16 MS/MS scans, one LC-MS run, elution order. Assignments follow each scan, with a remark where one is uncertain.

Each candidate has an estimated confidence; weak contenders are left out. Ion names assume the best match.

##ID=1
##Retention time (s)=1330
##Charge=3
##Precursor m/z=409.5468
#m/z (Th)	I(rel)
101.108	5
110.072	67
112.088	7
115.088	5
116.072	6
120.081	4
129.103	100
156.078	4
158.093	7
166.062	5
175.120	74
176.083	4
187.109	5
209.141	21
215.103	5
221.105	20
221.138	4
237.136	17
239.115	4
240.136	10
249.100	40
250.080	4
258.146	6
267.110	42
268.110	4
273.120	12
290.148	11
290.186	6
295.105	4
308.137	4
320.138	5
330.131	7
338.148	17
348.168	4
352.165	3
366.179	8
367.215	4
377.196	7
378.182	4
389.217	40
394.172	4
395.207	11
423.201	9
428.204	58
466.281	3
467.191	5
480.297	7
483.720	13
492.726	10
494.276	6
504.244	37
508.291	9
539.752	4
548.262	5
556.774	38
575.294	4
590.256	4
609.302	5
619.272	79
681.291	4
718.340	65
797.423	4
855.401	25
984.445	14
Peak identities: immonium K at 101.108 | immonium H at 110.072 | immonium R-NH3 at 112.088 | y(1)-NH3 at 158.093 | y(1) at 175.120 | internal-VD-CO at 187.109 | internal-HV-CO at 209.141 | internal-VD at 215.103 | internal-HV at 237.136 | internal-EH-CO at 239.115 | internal-KE-H2O at 240.136 | internal-EH-H2O at 249.100 | internal-KE at 258.146 | internal-EH at 267.110 | y(2)-NH3 at 273.120 | y(2) at 290.148 | internal-VDD at 330.131 | internal-EHV-H2O at 348.168 | internal-HVD at 352.165 | internal-EHV at 366.179 | internal-KEH-H2O at 377.196 | y(3) at 389.217 | internal-KEH at 395.207 | y(7)^2 at 428.204 | internal-HVDD at 467.191 | a(4) at 480.297 | y(8)-H2O^2 at 483.720 | y(8)^2 at 492.726 | internal-KEHV at 494.276 | y(4) at 504.244 | b(4) at 508.291 | y(9)-NH3^2 at 548.262 | y(9)^2 at 556.774 | y(5) at 619.272 | y(6) at 718.340 | y(7) at 855.401 | y(8) at 984.445
Possible sequences:
#1 IKEHVDDVDR selected as M+1 (0.99)

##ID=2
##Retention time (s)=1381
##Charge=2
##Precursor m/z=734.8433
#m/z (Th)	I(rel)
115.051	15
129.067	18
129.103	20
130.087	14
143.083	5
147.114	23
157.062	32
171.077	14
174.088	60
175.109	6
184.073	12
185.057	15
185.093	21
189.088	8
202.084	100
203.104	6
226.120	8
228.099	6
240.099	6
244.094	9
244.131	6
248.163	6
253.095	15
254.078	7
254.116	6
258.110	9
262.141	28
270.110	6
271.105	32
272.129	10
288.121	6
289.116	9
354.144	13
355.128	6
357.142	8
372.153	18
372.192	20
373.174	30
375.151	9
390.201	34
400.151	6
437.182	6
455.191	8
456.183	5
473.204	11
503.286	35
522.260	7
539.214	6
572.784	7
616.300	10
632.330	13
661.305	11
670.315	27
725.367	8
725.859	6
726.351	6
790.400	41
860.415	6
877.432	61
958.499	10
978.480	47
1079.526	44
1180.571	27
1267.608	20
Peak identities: y(1)-H2O at 129.103 | y(1)-NH3 at 130.087 | y(1) at 147.114 | internal-ST-H2O at 171.077 | a(2) at 174.088 | internal-TT-CO at 175.109 | b(2)-H2O at 184.073 | b(2)-NH3 at 185.057 | internal-TT-H2O at 185.093 | internal-ST at 189.088 | b(2) at 202.084 | internal-TT at 203.104 | internal-QD at 244.094 | y(2)-H2O at 244.131 | y(2) at 262.141 | internal-GTE-H2O at 270.110 | b(3)-H2O at 271.105 | internal-GTE at 288.121 | b(3) at 289.116 | b(4)-H2O at 372.153 | y(3)-H2O at 372.192 | y(3)-NH3 at 373.174 | internal-SGTE at 375.151 | y(3) at 390.201 | b(5)-H2O at 473.204 | y(4) at 503.286 | y(5) at 632.330 | y(7) at 790.400 | y(8) at 877.432 | y(9) at 978.480 | y(10) at 1079.526 | y(11) at 1180.571 | y(12) at 1267.608
Possible sequences:
#1 NSSTTTSGTEIQDK (0.99)
Precursor error: +2.1 ppm

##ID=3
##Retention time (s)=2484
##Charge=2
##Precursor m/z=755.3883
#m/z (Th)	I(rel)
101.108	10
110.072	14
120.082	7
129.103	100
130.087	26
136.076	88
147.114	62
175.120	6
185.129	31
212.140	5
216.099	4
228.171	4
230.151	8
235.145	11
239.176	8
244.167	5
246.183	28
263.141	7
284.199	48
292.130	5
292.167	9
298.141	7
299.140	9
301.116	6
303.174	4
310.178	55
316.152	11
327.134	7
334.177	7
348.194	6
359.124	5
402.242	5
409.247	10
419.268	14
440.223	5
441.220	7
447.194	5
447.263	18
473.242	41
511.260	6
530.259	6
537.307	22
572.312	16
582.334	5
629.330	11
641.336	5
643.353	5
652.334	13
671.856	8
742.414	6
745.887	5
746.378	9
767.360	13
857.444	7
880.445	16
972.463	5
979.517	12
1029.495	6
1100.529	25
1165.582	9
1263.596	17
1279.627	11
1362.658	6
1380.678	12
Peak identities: a(1) at 101.108 | y(1)-H2O at 129.103 | y(1)-NH3 at 130.087 | immonium Y at 136.076 | y(1) at 147.114 | b(2)-H2O at 212.140 | internal-TN at 216.099 | y(2)-H2O at 228.171 | b(2) at 230.151 | internal-YV-CO at 235.145 | y(2) at 246.183 | internal-YV at 263.141 | internal-GAY at 292.130 | internal-NGE at 301.116 | internal-AYV at 334.177 | internal-DDGA at 359.124 | y(3) at 409.247 | b(5) at 530.259 | y(5) at 537.307 | b(6) at 629.330 | y(6) at 652.334 | b(7) at 742.414 | prec-H2O^2 at 745.887 | prec-NH3^2 at 746.378 | y(7) at 767.360 | b(8) at 857.444 | y(8) at 880.445 | b(9) at 972.463 | y(9) at 979.517 | b(10) at 1029.495 | b(11) at 1100.529 | y(11) at 1165.582 | b(12) at 1263.596 | y(12) at 1279.627 | b(13) at 1362.658 | y(13) at 1380.678
Possible sequences:
#1 KTNGEVIDDGAYVK selected as M+1 (0.99)

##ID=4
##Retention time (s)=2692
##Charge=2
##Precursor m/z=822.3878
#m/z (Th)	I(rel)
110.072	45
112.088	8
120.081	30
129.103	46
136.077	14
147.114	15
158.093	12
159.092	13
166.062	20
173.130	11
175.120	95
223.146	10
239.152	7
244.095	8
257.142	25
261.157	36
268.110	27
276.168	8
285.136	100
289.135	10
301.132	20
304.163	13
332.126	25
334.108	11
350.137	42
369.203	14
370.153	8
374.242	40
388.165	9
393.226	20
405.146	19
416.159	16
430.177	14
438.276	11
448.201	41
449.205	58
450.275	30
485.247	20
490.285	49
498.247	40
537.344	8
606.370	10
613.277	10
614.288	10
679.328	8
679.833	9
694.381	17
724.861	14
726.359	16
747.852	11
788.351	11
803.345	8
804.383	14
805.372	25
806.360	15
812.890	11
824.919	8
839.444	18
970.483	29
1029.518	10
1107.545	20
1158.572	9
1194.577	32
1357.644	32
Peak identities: immonium H at 110.072 | immonium R-NH3 at 112.088 | immonium F at 120.081 | immonium Y at 136.077 | y(1)-NH3 at 158.093 | y(1) at 175.120 | a(2) at 257.142 | b(2) at 285.136 | internal-HY at 301.132 | y(3) at 369.203 | internal-HYS-H2O at 370.153 | internal-HYS at 388.165 | b(3) at 448.201 | y(4) at 498.247 | y(5) at 613.277 | y(11)^2 at 679.328 | y(11)^2 13C at 679.833 | y(6) at 726.359 | y(12)^2 at 747.852 | b(6) at 803.345 | y(7) at 839.444 | y(8) at 970.483 | b(8) at 1029.518 | y(9) at 1107.545 | y(10) at 1194.577 | y(11) at 1357.644
Possible sequences:
#1 FHYSHMIIDEGHR selected as M+2 (0.99)

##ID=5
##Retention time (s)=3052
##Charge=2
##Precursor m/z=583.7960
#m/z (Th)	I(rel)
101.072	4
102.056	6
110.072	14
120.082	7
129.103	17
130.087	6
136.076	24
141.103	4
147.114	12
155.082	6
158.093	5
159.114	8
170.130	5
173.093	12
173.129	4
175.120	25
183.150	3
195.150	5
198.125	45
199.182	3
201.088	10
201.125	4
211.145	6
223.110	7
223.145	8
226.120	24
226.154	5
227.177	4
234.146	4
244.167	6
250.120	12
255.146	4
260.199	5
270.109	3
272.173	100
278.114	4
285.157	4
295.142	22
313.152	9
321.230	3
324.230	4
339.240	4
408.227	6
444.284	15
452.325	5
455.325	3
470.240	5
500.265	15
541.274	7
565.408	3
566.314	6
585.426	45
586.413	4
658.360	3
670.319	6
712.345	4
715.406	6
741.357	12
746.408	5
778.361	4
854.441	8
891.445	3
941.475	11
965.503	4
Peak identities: immonium E at 102.056 | y(1)-H2O at 129.103 | y(1)-NH3 at 130.087 | immonium Y at 136.076 | y(1) at 147.114 | a(2) at 173.093 | b(2) at 201.088 | y(2) at 260.199 | b(3)-H2O at 270.109 | y(4) at 444.284 | y(7) at 715.406 | y(9) at 965.503
Possible sequences:
#1 AESYGVDPSLK selected as M+1 (0.80)
#2 none of these (0.20)

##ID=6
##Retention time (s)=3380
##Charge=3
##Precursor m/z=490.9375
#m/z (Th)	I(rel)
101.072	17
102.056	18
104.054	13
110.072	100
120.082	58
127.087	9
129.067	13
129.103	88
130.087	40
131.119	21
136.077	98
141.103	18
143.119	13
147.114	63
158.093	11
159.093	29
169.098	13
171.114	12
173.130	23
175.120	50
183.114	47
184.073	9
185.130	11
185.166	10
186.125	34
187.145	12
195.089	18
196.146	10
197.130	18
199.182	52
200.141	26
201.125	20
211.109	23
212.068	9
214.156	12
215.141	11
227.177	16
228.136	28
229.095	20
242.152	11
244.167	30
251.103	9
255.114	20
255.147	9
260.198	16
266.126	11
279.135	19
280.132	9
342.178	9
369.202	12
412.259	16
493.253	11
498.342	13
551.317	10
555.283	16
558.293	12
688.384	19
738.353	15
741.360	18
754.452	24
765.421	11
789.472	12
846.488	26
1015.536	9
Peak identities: immonium Q at 101.072 | immonium H at 110.072 | y(1)-H2O at 129.103 | y(1)-NH3 at 130.087 | immonium Y at 136.077 | y(1) at 147.114 | a(2) at 200.141 | b(2)-NH3 at 211.109 | b(2) at 228.136 | y(2) at 260.198 | b(3) at 342.178 | y(4) at 551.317 | y(5) at 688.384 | y(8) at 1015.536
Possible sequences:
#1 LNNLNNVHQYLK selected as M+1 (0.99)

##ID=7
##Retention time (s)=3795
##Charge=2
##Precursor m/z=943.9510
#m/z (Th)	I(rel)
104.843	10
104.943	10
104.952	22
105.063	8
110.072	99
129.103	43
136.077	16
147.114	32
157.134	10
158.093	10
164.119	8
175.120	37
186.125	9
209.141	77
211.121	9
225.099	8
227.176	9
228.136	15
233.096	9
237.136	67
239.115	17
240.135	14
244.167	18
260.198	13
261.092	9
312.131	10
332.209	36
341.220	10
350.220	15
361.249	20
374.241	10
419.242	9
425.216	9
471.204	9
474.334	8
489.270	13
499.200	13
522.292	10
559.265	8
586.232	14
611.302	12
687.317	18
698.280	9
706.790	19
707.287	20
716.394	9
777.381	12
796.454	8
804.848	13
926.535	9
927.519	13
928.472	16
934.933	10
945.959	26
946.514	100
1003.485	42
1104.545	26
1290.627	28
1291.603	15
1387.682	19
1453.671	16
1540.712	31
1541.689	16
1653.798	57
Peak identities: immonium H at 110.072 | y(1)-H2O at 129.103 | y(1) at 147.114 | a(2) at 233.096 | y(2) at 260.198 | b(2) at 261.092 | y(3) at 361.249 | a(4) at 471.204 | y(4) at 474.334 | b(4) at 499.200 | b(5) at 586.232 | b(12)-NH3^2 at 698.280 | b(12)^2 at 706.790 | b(12)^2 13C at 707.287 | b(14)-H2O^2 at 804.848 | prec-NH3^2 at 934.933
Possible sequences:
#1 METHSMNIDTHDITIK selected as M+1 (0.90)

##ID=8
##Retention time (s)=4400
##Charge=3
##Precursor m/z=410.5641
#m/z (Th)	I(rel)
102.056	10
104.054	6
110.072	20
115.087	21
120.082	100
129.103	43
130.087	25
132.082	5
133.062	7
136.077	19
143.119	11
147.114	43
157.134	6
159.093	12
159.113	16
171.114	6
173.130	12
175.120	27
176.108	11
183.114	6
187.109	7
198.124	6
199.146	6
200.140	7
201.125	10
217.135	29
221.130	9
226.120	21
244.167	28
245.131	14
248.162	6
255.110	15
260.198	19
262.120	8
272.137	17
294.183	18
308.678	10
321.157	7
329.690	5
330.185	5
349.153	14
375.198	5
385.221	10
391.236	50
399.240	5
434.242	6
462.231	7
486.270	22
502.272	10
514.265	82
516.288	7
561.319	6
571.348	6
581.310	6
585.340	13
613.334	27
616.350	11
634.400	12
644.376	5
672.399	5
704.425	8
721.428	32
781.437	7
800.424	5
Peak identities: immonium E at 102.056 | immonium F at 120.082 | y(1)-H2O at 129.103 | y(1)-NH3 at 130.087 | y(1) at 147.114 | internal-PQ-CO at 198.124 | internal-PF-CO at 217.135 | internal-PQ at 226.120 | internal-PF at 245.131 | b(2)-NH3 at 255.110 | b(2) at 272.137 | y(2) at 294.183 | y(5)^2 at 308.678 | b(3) at 385.221 | y(3) at 391.236 | internal-RIE at 399.240 | a(4) at 486.270 | y(4)-NH3 at 502.272 | b(4) at 514.265 | a(5) at 585.340 | b(5) at 613.334 | y(5) at 616.350
Possible sequences:
#1 DRIEVPQPFK selected as M+1 (0.99)

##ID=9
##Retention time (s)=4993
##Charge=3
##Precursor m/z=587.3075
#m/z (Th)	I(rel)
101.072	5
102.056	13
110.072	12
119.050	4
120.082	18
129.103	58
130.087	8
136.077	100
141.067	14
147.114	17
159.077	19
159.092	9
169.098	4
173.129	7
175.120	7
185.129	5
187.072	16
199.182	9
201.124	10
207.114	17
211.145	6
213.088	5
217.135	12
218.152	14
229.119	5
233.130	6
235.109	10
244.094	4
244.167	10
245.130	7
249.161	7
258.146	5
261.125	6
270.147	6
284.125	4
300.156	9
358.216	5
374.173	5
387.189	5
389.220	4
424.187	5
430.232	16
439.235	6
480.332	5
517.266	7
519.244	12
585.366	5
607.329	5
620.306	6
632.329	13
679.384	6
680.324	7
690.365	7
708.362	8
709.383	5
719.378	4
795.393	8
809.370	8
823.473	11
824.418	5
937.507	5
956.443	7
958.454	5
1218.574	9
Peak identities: immonium Q at 101.072 | immonium E at 102.056 | y(1)-H2O at 129.103 | y(1)-NH3 at 130.087 | immonium Y at 136.077 | y(1) at 147.114 | a(2) at 159.077 | b(2) at 187.072 | y(2)-H2O at 258.146 | b(3) at 300.156 | y(3)-NH3 at 387.189 | internal-KPY at 389.220 | internal-PYY at 424.187 | y(4) at 519.244 | y(5) at 632.329 | y(6) at 795.393 | y(7) at 958.454 | y(9) at 1218.574
Possible sequences:
#1 GELIKPYYYLDQEK selected as M+1 (0.99)

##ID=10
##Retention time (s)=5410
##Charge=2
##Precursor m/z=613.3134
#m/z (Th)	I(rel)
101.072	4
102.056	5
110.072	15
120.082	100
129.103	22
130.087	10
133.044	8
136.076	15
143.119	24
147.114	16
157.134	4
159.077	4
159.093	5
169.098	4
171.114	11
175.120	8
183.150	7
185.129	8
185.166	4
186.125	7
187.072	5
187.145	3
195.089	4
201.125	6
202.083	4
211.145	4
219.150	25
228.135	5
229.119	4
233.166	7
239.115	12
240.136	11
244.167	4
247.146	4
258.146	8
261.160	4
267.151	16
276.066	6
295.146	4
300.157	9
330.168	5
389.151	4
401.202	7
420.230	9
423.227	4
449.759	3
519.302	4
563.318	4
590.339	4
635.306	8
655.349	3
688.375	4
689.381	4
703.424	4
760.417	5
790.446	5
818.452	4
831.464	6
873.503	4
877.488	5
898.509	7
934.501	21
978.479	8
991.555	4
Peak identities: immonium F at 120.082 | y(1)-H2O at 129.103 | y(1)-NH3 at 130.087 | immonium C(cam) at 133.044 | y(1) at 147.114 | a(2) at 219.150 | b(2) at 247.146 | internal-DLA at 300.157 | internal-C(cam)DL at 389.151 | y(3) at 420.230 | y(4) at 519.302 | y(5) at 590.339 | y(6) at 703.424 | y(7) at 818.452 | y(8) at 978.479
Possible sequences:
#1 FVC(cam)DLAVC(cam)IK selected as M+1 (0.98)

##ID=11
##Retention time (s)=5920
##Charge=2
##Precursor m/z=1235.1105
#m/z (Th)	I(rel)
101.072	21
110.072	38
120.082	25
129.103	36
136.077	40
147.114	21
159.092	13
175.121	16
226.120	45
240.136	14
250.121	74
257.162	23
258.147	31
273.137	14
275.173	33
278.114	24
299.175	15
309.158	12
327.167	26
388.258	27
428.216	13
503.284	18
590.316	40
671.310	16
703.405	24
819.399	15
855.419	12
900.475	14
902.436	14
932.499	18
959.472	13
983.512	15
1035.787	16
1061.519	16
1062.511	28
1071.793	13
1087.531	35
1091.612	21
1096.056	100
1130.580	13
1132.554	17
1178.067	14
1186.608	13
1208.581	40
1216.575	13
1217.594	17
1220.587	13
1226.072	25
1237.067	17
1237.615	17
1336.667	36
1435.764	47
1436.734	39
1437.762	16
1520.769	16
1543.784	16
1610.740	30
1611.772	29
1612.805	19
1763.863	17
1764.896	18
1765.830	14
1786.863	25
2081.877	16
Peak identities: immonium Q at 101.072 | immonium F at 120.082 | y(1)-H2O at 129.103 | immonium Y at 136.077 | y(1) at 147.114 | internal-PQ at 226.120 | a(2) at 250.121 | y(2)-H2O at 257.162 | y(2)-NH3 at 258.147 | y(2) at 275.173 | b(2) at 278.114 | internal-PQT-H2O at 309.158 | internal-PQT at 327.167 | y(3) at 388.258 | internal-PQTT at 428.216 | y(4) at 503.284 | y(5) at 590.316 | y(6) at 703.405 | y(9) at 1061.519 | y(19)-NH3^2 at 1087.531 | y(19)^2 at 1096.056 | y(10) at 1208.581 | prec-NH3^2 at 1226.072 | y(11) at 1336.667 | y(15) at 1763.863 | b(15) at 1765.830
Possible sequences:
#1 NYPQTTNEAIKFENDISDIQK selected as M+1 (0.99)

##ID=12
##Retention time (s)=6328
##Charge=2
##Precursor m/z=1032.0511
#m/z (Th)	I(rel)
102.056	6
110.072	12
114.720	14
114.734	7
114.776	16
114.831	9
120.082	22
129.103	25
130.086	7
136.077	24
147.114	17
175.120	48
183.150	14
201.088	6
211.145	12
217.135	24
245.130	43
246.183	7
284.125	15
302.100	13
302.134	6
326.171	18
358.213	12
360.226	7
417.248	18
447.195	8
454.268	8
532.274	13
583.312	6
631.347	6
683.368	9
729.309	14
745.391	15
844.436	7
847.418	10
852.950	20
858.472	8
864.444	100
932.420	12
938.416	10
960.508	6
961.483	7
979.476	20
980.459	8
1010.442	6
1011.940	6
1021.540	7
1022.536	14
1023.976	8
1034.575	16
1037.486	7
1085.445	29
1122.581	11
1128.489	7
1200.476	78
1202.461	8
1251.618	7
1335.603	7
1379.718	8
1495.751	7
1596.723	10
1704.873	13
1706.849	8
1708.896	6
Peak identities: immonium E at 102.056 | immonium F at 120.082 | y(1)-H2O at 129.103 | y(1)-NH3 at 130.086 | immonium Y at 136.077 | y(1) at 147.114 | a(2) at 217.135 | b(2) at 245.130 | y(2) at 246.183 | internal-PID at 326.171 | b(3) at 358.213 | y(3) at 360.226 | y(4) at 417.248 | internal-PIDK at 454.268 | y(5) at 532.274 | internal-PIDKE at 583.312 | y(6) at 631.347 | b(6) at 683.368 | y(7) at 745.391 | y(15)-NH3^2 at 844.436 | y(15)^2 at 852.950 | y(8) at 858.472 | y(9) at 1021.540 | prec-H2O^2 at 1022.536 | y(10) at 1122.581 | y(11) at 1251.618 | y(12) at 1379.718 | y(15) at 1704.873
Possible sequences:
#1 FPLPIDKETYINVDGNVK selected as M+1 (0.99)

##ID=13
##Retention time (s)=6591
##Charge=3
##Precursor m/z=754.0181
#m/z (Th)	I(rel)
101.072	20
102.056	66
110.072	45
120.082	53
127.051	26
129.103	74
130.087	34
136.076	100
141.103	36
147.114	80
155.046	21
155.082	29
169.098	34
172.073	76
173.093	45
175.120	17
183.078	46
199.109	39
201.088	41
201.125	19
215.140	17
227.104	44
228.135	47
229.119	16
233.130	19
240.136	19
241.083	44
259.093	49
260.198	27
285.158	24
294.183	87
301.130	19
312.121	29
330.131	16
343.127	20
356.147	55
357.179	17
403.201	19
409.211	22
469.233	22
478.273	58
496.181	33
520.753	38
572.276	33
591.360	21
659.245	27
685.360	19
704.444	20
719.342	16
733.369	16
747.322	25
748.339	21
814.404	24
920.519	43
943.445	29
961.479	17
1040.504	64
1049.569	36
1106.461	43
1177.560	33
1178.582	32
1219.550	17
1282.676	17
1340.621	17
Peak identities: immonium E at 102.056 | immonium H at 110.072 | immonium F at 120.082 | y(1)-H2O at 129.103 | y(1)-NH3 at 130.087 | immonium Y at 136.076 | y(1) at 147.114 | b(2)-NH3 at 155.046 | b(2) at 172.073 | b(3) at 285.158 | y(2) at 294.183 | internal-PEE at 356.147 | y(3) at 409.211 | internal-LPEE at 469.233 | internal-HNED at 496.181 | y(8)^2 at 520.753 | y(4) at 572.276 | y(5) at 685.360 | internal-PEEIYD at 747.322 | b(6) at 748.339 | y(6) at 814.404 | y(7) at 943.445 | y(8) at 1040.504 | b(9) at 1106.461 | b(10) at 1219.550
Possible sequences:
#1 GNLYYHNEDLPEEIYDFK selected as M+1 (0.99)

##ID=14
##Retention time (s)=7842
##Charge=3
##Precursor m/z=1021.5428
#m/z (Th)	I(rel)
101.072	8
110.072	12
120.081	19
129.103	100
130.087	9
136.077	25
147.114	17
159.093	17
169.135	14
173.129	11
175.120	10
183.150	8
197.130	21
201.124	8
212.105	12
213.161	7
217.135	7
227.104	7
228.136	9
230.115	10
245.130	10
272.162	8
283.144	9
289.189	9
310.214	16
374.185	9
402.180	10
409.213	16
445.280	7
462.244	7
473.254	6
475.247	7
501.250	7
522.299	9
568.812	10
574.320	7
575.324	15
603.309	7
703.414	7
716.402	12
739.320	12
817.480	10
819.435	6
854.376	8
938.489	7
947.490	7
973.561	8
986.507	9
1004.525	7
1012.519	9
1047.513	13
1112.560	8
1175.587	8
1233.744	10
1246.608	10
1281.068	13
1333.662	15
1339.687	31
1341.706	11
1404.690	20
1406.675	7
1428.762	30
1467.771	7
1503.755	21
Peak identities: immonium Q at 101.072 | y(1)-H2O at 129.103 | y(1)-NH3 at 130.087 | immonium Y at 136.077 | y(1) at 147.114 | y(4) at 475.247 | y(5) at 603.309 | y(6) at 716.402 | b(7) at 819.435 | b(8) at 947.490 | y(13) at 1428.762
Possible sequences:
#1 KVDEYALQLEN(deam)SLKPASC(cam)LAILQQAEK selected as M+2 (0.70)
#2 KVDEYALQLENSLKPASC(cam)LAILQQAEK selected as M+3 (0.20)
Either deamidation, or the instrument picked a heavier isotope.

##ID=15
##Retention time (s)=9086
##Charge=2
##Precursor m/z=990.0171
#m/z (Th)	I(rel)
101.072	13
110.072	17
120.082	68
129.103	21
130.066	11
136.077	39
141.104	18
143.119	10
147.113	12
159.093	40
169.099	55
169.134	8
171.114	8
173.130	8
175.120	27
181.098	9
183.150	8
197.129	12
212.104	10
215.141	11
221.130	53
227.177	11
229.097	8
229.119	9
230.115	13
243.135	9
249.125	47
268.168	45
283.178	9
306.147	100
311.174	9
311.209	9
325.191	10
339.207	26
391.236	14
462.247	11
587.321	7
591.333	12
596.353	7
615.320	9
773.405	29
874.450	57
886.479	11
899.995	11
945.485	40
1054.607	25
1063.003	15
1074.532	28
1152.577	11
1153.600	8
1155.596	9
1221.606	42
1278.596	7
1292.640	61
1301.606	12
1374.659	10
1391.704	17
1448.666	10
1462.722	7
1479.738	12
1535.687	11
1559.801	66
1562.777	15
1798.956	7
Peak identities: immonium F at 120.082 | internal-PA-CO at 141.104 | internal-GL-CO at 143.119 | internal-PA at 169.099 | internal-GL at 171.114 | y(1) at 175.120 | a(2) at 221.130 | b(2) at 249.125 | internal-GLP at 268.168 | b(3) at 306.147 | internal-GLPA at 339.207 | b(6) at 587.321 | y(5) at 591.333 | internal-PAVAFE at 615.320 | y(8) at 874.450 | y(9) at 945.485 | y(10) at 1074.532 | y(11) at 1221.606 | y(12) at 1292.640 | y(13) at 1391.704 | y(15) at 1559.801
Possible sequences:
#1 TFGLPAVAFEAPGEMLATR selected as M+1 (0.99)

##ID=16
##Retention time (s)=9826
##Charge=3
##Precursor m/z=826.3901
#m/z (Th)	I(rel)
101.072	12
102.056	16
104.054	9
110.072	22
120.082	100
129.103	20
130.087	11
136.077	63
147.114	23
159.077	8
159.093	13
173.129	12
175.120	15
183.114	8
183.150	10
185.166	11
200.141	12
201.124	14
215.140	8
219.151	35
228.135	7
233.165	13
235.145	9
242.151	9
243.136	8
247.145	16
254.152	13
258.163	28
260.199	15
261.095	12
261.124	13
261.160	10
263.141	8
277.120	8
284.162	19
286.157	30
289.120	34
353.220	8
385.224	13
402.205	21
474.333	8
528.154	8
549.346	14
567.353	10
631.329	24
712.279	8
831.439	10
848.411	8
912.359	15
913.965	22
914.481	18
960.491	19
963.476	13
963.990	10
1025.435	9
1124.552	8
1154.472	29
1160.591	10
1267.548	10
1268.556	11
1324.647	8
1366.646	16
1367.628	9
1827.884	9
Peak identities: immonium Q at 101.072 | immonium E at 102.056 | immonium M at 104.054 | immonium H at 110.072 | immonium Y at 136.077 | y(1) at 175.120 | y(2)-H2O at 286.157 | y(3)-H2O at 385.224 | b(4) at 528.154 | y(5) at 631.329 | b(6) at 712.279 | y(7) at 831.439 | b(8) at 912.359 | y(8) at 960.491 | b(9) at 1025.435 | y(10) at 1160.591
Possible sequences:
#1 DC(cam)HDIAEALQYSIESLPMVER selected as M+1 (0.60)
#2 DC(cam)HDIAEALQ(deam)YSIESLPMVER (0.30)
Either deamidation, or the instrument picked a heavier isotope.

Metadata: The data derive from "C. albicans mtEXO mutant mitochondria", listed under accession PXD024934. Material from Candida albicans was analysed. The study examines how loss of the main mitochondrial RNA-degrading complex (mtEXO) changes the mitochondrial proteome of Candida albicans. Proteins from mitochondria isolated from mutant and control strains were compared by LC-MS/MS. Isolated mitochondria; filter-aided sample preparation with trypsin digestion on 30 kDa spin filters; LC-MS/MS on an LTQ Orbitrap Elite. Sample conditions: material: isolated mitochondria; extract: FASP trypsin digest. The protease used was trypsin. The spectra come from LTQ Orbitrap Elite, and fragmentation was by HCD.